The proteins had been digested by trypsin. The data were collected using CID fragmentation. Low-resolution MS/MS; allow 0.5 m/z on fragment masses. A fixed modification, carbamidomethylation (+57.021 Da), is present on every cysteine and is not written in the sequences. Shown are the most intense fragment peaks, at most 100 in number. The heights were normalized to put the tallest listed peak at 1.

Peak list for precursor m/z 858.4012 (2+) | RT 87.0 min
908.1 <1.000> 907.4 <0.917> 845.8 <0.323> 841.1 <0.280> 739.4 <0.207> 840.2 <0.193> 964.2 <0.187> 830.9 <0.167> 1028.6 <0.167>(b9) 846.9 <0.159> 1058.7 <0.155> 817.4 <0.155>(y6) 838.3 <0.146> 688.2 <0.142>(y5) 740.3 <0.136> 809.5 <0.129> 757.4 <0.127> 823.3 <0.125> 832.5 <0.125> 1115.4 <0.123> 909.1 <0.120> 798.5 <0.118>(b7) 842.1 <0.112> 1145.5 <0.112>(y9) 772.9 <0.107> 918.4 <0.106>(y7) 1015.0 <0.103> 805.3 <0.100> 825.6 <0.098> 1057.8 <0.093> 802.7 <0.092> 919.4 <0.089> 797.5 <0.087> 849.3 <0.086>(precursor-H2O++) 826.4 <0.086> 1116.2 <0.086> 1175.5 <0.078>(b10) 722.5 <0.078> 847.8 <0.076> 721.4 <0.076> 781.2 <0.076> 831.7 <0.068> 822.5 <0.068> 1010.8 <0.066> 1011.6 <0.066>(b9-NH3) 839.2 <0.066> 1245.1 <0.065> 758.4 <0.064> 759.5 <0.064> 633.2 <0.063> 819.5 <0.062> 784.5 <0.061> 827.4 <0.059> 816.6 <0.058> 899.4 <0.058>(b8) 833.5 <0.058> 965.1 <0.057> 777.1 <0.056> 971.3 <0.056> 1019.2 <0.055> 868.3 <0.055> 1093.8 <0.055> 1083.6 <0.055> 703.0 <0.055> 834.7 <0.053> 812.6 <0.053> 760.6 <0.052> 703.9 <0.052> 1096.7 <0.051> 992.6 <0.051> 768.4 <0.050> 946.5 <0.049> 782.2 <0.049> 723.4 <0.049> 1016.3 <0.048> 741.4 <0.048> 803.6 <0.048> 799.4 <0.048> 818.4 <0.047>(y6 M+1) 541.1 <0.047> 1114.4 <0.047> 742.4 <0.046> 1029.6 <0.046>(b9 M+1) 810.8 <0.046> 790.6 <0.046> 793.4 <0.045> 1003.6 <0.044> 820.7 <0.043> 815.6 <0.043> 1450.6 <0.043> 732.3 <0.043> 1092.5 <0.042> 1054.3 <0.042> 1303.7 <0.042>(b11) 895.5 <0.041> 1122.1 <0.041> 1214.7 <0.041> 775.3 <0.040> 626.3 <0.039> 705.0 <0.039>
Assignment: SEILQNLTEFQFSC
ID confidence: 0.85
Mods: only the fixed ones; Formula: C75H114N18O26S; Share of listed intensity explained: 12%; Precursor neutral mass: 1714.788 Da